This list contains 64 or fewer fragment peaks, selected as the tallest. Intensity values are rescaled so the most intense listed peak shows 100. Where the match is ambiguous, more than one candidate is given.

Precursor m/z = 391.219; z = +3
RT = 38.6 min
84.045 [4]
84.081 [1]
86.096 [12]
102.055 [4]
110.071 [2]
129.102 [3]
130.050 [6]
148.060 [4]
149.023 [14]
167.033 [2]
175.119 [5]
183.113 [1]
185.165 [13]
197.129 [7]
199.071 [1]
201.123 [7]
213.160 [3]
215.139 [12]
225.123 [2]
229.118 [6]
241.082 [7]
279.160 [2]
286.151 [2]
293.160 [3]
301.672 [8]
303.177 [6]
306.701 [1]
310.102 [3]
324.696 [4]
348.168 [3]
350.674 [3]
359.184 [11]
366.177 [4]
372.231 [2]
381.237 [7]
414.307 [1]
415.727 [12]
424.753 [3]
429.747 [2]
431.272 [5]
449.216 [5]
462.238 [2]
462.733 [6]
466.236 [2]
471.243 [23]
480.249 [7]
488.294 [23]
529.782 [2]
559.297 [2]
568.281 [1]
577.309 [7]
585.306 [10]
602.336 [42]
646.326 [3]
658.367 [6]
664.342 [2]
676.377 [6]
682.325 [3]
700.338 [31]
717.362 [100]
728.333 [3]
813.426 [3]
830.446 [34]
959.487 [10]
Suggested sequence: LVEIDNGKQR
Chance of being right: 0.99
Could also be: none close
Molecular formula: C49H86N16O17
Matched intensity: 73%
Bonds covered: 9 of 9
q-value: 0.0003
From protein: Prelamin-A/C (Lmna, P48678)
Location: 226-235
Taxon: Mus musculus
Annotated peaks: y6 = 717.362, y5 = 602.336, y7 = 830.446, y6-NH3 = 700.338, y8-H2O^2 = 471.243, y4 = 488.294, a2 = 185.165, y7^2 = 415.727, imm L/I = 86.096, y6^2 = 359.184, y8 = 959.487, y5-NH3 = 585.306, y5^2 = 301.672, y8^2 = 480.249, int. VE-CO = 201.123, y2 = 303.177, int. VE = 229.118, y1 = 175.119, y3 = 431.272, imm E-H2O = 84.045, imm E = 102.055, y6-NH3^2 = 350.674, y5-NH3^2 = 293.160, b2 = 213.160, y7-NH3 = 813.426, y9^2 = 529.782, y2-NH3 = 286.151, imm K-NH3 = 84.081

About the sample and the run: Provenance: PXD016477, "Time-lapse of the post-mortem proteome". The material is from Mus musculus. Recorded for this sample: strain: CBB6F1; material: mandible (dentary); genotype: wild type; treatment: post-mortem at 21 °C; time: 24 h post-mortem. The peptides result from digestion with trypsin. For these measurements the instrument was Q Exactive.